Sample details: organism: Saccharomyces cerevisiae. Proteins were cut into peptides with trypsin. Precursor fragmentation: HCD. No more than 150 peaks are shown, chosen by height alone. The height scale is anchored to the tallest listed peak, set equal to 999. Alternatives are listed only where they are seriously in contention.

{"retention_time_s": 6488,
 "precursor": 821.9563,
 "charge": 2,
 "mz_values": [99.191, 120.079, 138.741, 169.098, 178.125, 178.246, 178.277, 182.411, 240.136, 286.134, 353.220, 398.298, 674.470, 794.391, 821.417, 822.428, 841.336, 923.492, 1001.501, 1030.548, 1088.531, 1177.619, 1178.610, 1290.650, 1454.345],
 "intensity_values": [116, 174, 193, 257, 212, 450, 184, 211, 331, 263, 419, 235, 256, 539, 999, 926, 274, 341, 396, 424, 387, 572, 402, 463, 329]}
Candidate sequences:
1) APAIIFIDELDAIGGK: 90%
Elemental formula: C76H123N17O23; Residues the ladder does not order: A1-P2, I7-K16
Ions assigned: Imm-F = 120.079; b_2 = 169.098; b_3 = 240.136; b_4 = 353.220; y_10 = 1030.548; y_11 = 1177.619